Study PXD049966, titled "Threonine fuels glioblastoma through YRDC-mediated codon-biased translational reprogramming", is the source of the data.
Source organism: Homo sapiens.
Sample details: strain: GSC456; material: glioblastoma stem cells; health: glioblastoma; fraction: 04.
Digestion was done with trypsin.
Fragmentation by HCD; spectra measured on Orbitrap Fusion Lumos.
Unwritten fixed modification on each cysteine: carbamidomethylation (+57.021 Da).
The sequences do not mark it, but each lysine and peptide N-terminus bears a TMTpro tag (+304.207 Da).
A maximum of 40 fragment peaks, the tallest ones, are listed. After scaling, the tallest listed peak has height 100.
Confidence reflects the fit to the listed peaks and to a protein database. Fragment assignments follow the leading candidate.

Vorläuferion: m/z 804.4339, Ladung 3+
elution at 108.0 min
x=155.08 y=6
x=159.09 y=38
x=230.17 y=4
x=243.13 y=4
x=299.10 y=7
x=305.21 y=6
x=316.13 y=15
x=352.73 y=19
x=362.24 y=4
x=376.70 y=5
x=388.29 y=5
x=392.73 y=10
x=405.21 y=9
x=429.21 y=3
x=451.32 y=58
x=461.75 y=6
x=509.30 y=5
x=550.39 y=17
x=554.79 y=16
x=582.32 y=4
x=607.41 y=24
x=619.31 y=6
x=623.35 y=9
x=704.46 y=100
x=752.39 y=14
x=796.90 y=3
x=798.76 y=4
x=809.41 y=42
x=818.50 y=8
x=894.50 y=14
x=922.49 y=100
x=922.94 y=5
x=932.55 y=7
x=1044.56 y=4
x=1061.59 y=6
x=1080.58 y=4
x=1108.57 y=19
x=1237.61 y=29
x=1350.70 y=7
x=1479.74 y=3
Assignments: 451.32 is y1 +K; 550.39 is y2 +V; 607.41 is y3 +G; 704.46 is y4 +P; 352.73 is y4 2+; 818.50 is y5 +N; 932.55 is y6 +N; 1061.59 is y7 +E; 362.24 is b1 +G; 509.30 is b2 +F; 623.35 is b3 +N; 752.39 is b4 +E; 809.41 is b5 +G; 922.49 is b6 +L; 1108.57 is b7 +W; 1237.61 is b8 +E; 1350.70 is b9 +I; 1479.74 is b10 +E; 1044.56 is y7-NH3; 894.50 is a6; 1080.58 is a7; 798.76 is precursor-NH3 3+; 155.08 is PG internal; 243.13 is EI internal; 316.13 is WE internal; 429.21 is LWE internal; 159.09 is W immonium; 305.21 is intact tag
Best candidate: GFNEGLWEIENNPGVK 0.99
Chemical formula: C97[13C]14H169N23[15N]4O32
Precursor error: +0.9 ppm
Bond coverage: 15 of 15
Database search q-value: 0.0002
Protein match: Hepatoma-derived growth factor-related protein 3 (HDGFL3, Q9Y3E1)
Location: 80-95
Observed mass: 2410.280 Da
Residues whose order the peaks leave open: none